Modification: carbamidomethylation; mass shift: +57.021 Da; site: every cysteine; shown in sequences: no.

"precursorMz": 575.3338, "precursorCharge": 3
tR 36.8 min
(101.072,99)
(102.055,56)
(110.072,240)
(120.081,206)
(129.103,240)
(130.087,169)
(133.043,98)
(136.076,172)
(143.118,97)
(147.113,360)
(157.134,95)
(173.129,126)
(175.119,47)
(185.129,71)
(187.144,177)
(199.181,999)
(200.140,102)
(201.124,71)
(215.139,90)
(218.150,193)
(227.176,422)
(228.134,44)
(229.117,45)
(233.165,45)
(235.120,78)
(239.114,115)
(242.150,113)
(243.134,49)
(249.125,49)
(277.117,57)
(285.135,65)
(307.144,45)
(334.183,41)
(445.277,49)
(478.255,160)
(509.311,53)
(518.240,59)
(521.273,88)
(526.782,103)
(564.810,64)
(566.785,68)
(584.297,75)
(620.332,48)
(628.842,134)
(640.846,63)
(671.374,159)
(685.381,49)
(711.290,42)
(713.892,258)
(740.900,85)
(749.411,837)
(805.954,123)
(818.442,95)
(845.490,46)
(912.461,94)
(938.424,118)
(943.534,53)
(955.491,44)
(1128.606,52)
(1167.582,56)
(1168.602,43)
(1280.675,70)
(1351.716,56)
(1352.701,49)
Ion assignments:
- immonium Q, 101.072
- y1-H2O, 129.103
- y1-NH3, 130.087
- y1, 147.113
- int LA-CO, 157.134
- int LA, 185.129
- a2, 199.181
- y2-H2O, 200.140
- y2-NH3, 201.124
- y2, 218.150
- b2, 227.176
- int NL, 228.134
- int LQ, 242.150
- y4, 445.277
- y11(2+), 564.810
- y12-NH3(2+), 620.332
- y12(2+), 628.842
- y13(2+), 685.381
- y14(2+), 713.892
- y15-NH3(2+), 740.900
- y15(2+), 749.411
- y16(2+), 805.954
- y9, 943.534
- y11, 1128.606
Candidates:
1. LLAGLQNAGRSPTNLAK - near certain
Molecular formula: C74H130N24O23
Monoisotopic mass: 1722.9741 Da
Precursor mass error: +3.2 ppm
Bond coverage: 10 of 16
Measured neutral mass: 1722.980 Da
Cleavage: one end was not made by the enzyme
Stretches of unproven order: N7-A8, G9-T13, N14-L15

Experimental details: The study covers Homo sapiens and Mus musculus. Protease: trypsin. Ion dissociation was performed by HCD.